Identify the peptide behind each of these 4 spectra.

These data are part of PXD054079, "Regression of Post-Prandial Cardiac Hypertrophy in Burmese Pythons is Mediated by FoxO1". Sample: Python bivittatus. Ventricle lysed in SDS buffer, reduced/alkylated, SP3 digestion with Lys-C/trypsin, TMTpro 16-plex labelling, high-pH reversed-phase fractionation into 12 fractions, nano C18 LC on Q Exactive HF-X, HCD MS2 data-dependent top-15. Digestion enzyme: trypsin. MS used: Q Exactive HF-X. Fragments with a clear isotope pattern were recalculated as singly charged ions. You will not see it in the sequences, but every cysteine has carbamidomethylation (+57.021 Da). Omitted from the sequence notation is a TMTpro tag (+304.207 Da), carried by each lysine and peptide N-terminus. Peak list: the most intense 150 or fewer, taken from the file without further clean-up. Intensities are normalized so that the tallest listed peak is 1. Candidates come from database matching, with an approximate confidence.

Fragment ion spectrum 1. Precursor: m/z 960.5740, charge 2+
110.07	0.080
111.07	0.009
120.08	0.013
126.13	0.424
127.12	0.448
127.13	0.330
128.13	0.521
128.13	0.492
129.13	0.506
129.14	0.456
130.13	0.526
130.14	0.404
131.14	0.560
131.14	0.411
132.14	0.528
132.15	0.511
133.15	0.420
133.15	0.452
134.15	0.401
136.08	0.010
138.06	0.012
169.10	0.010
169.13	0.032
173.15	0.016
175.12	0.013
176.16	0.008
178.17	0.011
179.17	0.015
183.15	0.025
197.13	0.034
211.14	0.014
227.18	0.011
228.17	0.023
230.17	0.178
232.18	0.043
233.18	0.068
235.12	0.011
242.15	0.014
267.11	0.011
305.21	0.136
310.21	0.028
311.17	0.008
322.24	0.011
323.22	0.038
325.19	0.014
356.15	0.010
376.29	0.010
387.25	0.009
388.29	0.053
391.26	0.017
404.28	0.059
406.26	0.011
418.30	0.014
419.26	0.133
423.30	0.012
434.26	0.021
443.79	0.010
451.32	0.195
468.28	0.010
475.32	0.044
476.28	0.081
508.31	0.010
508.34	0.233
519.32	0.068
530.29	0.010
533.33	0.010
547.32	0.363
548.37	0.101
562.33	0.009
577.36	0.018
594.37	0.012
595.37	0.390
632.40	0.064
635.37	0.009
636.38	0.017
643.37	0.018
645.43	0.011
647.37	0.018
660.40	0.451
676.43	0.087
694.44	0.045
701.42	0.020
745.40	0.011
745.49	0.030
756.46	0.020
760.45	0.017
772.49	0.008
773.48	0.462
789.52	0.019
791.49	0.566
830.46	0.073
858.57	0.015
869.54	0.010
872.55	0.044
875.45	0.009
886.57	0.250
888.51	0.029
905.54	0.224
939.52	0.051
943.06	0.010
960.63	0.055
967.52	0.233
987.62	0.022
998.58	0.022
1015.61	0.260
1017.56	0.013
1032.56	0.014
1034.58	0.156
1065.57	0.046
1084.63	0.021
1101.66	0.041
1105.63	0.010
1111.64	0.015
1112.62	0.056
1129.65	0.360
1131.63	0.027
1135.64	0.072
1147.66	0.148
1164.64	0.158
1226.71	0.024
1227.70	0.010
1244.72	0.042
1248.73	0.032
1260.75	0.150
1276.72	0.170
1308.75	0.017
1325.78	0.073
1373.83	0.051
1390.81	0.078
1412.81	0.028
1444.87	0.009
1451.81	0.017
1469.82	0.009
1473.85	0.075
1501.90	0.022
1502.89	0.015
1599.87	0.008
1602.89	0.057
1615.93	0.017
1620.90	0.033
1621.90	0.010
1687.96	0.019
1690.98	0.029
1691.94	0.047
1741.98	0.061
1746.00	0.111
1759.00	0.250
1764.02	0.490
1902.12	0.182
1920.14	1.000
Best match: NGAILLENPVSGK (confidence 99%)
Precursor mass error: -0.1 ppm; Matched intensity: 79%; Bond coverage: 12 of 12
Ions assigned: 126.13 reporter, 127.12 reporter, 127.13 reporter, 128.13 reporter, 128.13 reporter, 129.13 reporter, 129.14 reporter, 130.13 reporter, 130.14 reporter, 131.14 reporter, 131.14 reporter, 132.14 reporter, 132.15 reporter, 133.15 reporter, 133.15 reporter, 134.15 reporter, 169.13 internal PV-CO, 197.13 internal PV, 227.18 internal IL, 242.15 internal GAI, 305.21 tag ion, 311.17 internal NPV, 391.26 a(1), 419.26 b(1), 451.32 y(1), 476.28 b(2), 508.34 y(2), 519.32 a(3), 530.29 b(3)-NH3, 547.32 b(3), 577.36 y(3)-H2O, 595.37 y(3), 632.40 a(4), 643.37 b(4)-NH3, 660.40 b(4), 676.43 y(4)-H2O, 694.44 y(4), 745.49 a(5), 756.46 b(5)-NH3, 773.48 b(5), 791.49 y(5), 858.57 a(6), 869.54 b(6)-NH3, 886.57 b(6), 888.51 y(6)-NH3, 905.54 y(6), 987.62 a(7), 998.58 b(7)-NH3, 1015.61 b(7), 1017.56 y(7)-NH3, 1034.58 y(7), 1101.66 a(8), 1111.64 b(8)-H2O, 1112.62 b(8)-NH3, 1129.65 b(8), 1147.66 y(8), 1226.71 b(9), 1260.75 y(9), 1308.75 b(10)-NH3, 1325.78 b(10), 1373.83 y(10), 1412.81 b(11), 1444.87 y(11), 1451.81 b(12)-H2O, 1469.82 b(12), 1501.90 y(12), 1920.14 p

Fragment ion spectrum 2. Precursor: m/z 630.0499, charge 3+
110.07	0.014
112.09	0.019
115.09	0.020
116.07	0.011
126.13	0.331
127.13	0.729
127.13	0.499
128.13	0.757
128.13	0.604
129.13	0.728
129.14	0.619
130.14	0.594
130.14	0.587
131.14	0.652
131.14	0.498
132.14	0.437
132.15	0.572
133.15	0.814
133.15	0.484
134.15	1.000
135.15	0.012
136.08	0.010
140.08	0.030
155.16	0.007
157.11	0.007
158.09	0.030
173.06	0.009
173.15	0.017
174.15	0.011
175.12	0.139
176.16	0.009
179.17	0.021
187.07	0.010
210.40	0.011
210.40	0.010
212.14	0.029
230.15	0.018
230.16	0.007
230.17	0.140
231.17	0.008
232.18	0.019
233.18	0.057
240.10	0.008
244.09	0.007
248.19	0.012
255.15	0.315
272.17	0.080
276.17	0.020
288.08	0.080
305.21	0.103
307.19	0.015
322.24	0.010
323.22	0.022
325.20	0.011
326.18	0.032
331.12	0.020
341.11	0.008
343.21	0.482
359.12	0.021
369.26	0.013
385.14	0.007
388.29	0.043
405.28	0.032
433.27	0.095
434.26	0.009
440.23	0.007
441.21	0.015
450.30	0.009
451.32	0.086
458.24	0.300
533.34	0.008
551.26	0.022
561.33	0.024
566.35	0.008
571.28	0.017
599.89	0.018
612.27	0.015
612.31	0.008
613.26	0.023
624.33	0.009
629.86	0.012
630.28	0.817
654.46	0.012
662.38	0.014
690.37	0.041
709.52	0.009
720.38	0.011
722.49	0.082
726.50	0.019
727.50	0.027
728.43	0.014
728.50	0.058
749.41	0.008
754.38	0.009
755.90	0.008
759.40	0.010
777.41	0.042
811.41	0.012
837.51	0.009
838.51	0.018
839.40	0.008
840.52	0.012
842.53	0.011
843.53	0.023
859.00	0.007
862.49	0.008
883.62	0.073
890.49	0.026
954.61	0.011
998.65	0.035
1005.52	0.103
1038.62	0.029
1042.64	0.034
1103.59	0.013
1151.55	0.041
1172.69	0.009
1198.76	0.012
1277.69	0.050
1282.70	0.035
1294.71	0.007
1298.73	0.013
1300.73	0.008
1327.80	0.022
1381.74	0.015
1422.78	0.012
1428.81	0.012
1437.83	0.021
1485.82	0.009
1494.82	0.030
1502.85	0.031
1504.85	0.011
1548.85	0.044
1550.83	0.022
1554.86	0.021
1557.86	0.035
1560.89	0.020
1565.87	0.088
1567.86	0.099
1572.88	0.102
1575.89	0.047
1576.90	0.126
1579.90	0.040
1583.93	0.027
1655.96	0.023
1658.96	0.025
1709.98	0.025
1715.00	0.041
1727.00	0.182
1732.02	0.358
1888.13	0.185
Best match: QQESIDKK (confidence 90%)
Precursor mass error: +1.7 ppm; Matched intensity: 68%; Bond coverage: 7 of 7
Ions assigned: 126.13 reporter, 127.13 reporter, 127.13 reporter, 128.13 reporter, 128.13 reporter, 129.13 reporter, 129.14 reporter, 130.14 reporter, 130.14 reporter, 131.14 reporter, 131.14 reporter, 132.14 reporter, 132.15 reporter, 133.15 reporter, 133.15 reporter, 134.15 reporter, 135.15 reporter, 305.21 tag ion, 405.28 a(1), 433.27 b(1), 451.32 y(1), 533.34 a(2), 561.33 b(2), 599.89 y(5)++, 662.38 a(3), 690.37 b(3), 728.43 y(7)++, 749.41 a(4), 759.40 b(4)-H2O, 777.41 b(4), 862.49 a(5), 883.62 y(2), 890.49 b(5), 998.65 y(3), 1005.52 b(6), 1198.76 y(5), 1327.80 y(6), 1437.83 b(7), 1888.13 p

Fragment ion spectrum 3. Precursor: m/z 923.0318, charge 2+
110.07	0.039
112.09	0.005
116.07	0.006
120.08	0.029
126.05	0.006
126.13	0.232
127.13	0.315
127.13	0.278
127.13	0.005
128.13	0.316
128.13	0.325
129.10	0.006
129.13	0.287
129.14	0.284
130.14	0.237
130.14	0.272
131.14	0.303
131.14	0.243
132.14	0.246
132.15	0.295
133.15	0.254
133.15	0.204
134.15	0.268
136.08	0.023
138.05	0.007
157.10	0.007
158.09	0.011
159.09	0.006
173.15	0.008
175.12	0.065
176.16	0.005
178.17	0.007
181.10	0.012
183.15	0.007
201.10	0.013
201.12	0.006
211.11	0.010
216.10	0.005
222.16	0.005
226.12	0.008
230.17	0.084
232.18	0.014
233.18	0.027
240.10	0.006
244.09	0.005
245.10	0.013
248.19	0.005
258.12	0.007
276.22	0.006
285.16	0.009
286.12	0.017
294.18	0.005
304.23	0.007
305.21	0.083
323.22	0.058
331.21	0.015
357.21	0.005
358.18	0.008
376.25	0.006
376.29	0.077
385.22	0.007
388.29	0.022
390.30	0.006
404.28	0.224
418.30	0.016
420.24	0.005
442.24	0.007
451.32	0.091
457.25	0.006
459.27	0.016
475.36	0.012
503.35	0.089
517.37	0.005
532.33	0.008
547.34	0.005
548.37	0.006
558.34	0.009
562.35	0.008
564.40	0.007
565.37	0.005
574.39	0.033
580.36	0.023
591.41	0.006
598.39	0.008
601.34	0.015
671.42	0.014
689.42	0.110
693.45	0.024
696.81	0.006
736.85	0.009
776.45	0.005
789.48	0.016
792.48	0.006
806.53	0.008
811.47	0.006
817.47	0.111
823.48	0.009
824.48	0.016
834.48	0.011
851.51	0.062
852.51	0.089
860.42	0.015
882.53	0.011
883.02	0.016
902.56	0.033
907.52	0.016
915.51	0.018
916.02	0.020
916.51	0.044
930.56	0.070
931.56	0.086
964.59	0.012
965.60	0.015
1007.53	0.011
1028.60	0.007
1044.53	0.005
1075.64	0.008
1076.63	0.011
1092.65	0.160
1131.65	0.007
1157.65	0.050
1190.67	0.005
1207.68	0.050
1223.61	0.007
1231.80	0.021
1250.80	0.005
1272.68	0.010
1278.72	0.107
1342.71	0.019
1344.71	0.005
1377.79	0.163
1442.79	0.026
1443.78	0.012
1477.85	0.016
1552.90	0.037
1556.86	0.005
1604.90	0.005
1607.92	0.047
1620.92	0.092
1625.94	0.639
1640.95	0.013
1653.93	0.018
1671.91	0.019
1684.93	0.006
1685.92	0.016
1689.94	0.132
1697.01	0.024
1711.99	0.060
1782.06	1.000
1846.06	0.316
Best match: VVADQIPM(ox)LVQGVR (confidence 99%)
Precursor mass error: -1.3 ppm; Matched intensity: 61%; Bond coverage: 11 of 13
Ions assigned: 112.09 immonium R-NH3, 126.13 reporter, 127.13 reporter, 127.13 reporter, 127.13 reporter, 128.13 reporter, 128.13 reporter, 129.13 reporter, 129.14 reporter, 130.14 reporter, 130.14 reporter, 131.14 reporter, 131.14 reporter, 132.14 reporter, 132.15 reporter, 133.15 reporter, 133.15 reporter, 134.15 reporter, 158.09 y(1)-NH3, 175.12 y(1), 305.21 tag ion, 331.21 y(3), 376.29 a(1), 404.28 b(1), 442.24 y(4)-NH3, 459.27 y(4), 475.36 a(2), 503.35 b(2), 558.34 y(5), 574.39 b(3), 671.42 y(6), 689.42 b(4), 789.48 a(5), 817.47 b(5), 851.51 y(8)-CH4SO, 902.56 a(6), 915.51 y(8), 930.56 b(6), 964.59 y(9)-CH4SO, 1028.60 y(9), 1092.65 y(10)-CH4SO, 1207.68 y(11)-CH4SO, 1278.72 y(12)-CH4SO, 1342.71 y(12), 1377.79 y(13)-CH4SO, 1653.93 b(13)-NH3

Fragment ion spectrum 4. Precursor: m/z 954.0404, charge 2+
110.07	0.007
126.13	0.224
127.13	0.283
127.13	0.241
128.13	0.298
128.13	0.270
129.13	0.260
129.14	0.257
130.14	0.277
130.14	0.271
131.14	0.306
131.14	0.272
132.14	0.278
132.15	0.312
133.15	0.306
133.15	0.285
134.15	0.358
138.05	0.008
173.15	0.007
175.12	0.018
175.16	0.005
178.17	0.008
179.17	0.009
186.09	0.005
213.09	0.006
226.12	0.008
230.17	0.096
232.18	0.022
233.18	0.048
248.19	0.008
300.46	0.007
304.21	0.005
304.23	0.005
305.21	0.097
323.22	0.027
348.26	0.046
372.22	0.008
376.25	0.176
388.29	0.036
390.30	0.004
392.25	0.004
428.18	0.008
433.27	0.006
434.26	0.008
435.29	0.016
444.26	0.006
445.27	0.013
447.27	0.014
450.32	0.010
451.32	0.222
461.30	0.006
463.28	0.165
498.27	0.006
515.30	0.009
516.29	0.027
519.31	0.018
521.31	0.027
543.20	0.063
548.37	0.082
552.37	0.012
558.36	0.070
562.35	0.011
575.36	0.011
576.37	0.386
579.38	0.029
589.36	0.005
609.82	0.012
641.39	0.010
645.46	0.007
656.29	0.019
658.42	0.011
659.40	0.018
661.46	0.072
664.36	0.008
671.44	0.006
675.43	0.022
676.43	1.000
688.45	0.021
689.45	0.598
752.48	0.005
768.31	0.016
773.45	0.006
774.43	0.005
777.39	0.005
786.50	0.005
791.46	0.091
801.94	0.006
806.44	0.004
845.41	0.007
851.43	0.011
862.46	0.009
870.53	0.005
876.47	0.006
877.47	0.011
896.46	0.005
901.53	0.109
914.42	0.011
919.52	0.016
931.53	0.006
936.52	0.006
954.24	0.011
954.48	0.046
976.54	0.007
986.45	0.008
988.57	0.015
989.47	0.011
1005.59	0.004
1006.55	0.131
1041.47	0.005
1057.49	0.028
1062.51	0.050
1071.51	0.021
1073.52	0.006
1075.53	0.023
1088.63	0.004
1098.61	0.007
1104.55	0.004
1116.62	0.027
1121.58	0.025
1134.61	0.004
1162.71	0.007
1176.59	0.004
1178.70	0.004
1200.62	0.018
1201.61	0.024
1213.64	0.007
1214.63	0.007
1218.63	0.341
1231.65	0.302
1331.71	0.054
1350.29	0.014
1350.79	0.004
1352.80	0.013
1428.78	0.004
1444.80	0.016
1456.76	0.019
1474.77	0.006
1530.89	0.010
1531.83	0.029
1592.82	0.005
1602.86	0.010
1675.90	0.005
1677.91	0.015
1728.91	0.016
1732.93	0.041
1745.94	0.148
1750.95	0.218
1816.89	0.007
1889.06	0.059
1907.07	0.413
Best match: ASLLPDSQDPQK (confidence 99%)
Precursor mass error: +0.3 ppm; Matched intensity: 86%; Bond coverage: 11 of 11
Ions assigned: 126.13 reporter, 127.13 reporter, 127.13 reporter, 128.13 reporter, 128.13 reporter, 129.13 reporter, 129.14 reporter, 130.14 reporter, 130.14 reporter, 131.14 reporter, 131.14 reporter, 132.14 reporter, 132.15 reporter, 133.15 reporter, 133.15 reporter, 134.15 reporter, 213.09 internal PD, 226.12 internal PQ, 305.21 tag ion, 348.26 a(1), 376.25 b(1), 428.18 internal PDSQ, 435.29 a(2), 445.27 b(2)-H2O, 451.32 y(1), 463.28 b(2), 543.20 internal PDSQD, 548.37 a(3), 558.36 b(3)-H2O, 562.35 y(2)-NH3, 576.37 b(3), 579.38 y(2), 609.82 y(8)++, 658.42 y(3)-H2O, 659.40 y(3)-NH3, 661.46 a(4), 671.44 b(4)-H2O, 676.43 y(3), 689.45 b(4), 773.45 y(4)-H2O, 774.43 y(4)-NH3, 786.50 b(5), 791.46 y(4), 901.53 b(6), 919.52 y(5), 988.57 b(7), 1006.55 y(6), 1088.63 a(8), 1098.61 b(8)-H2O, 1104.55 y(7)-NH3, 1116.62 b(8), 1121.58 y(7), 1200.62 y(8)-H2O, 1201.61 y(8)-NH3, 1213.64 b(9)-H2O, 1218.63 y(8), 1231.65 b(9), 1331.71 y(9), 1444.80 y(10), 1456.76 b(11), 1531.83 y(11), 1907.07 p